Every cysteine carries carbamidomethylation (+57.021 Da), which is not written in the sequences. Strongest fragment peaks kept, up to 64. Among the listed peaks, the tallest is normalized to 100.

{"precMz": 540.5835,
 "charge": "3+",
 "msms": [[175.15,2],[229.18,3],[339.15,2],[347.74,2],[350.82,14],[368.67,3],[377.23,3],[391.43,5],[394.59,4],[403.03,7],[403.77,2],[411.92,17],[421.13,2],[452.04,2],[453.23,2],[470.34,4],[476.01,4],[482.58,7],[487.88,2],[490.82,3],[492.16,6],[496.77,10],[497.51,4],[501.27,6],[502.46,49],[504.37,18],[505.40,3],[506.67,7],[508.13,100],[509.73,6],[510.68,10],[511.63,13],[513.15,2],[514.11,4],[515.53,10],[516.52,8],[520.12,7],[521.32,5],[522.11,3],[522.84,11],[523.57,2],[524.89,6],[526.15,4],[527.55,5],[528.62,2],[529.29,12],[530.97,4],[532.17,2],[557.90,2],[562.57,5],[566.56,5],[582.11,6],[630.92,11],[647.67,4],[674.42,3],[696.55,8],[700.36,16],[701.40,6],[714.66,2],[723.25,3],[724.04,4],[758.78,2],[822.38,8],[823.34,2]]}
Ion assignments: y1 +R = 175.15, y4 +LTD = 504.37, y6 +PV = 700.36, y6^2+ = 350.82, y10^2+ = 630.92, y11^2+ +M = 696.55, y12^3+ +N = 502.46, b2 +NN = 229.18, b7-98 = 822.38, b7-98^2+ = 411.92, b12-98^2+ = 674.42, prec-98^3+ = 508.13, y4 isotope = 505.40, y6 isotope = 701.40, b7-98 isotope = 823.34
Best match: NNMHKQS(ph)PVLTDR
Confidence: 99%
Alternatives: n/a
Modifications: phosphorylation on S7
Monoisotopic mass: 1618.7287 Da
Error: -0.0 ppm
Cleavages seen: 6 of 12
From protein: Protein STICHEL-like 3 (At4g18820, F4JRP0)
Species: Arabidopsis thaliana
Precursor neutral mass: 1618.729 Da
Order taken from the database: H4-S7, P8-V9, L10-D12

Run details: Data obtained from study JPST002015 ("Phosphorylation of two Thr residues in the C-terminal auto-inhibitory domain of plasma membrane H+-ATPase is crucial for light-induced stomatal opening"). Sample source (organism): Arabidopsis thaliana. Conditions of this sample: material: guard cell protoplasts; extract: phosphopeptides (HAMMOC enrichment). Digestion: trypsin. These spectra were measured on LTQ Orbitrap. Fragments were measured at unit resolution, so match them within 0.5 m/z.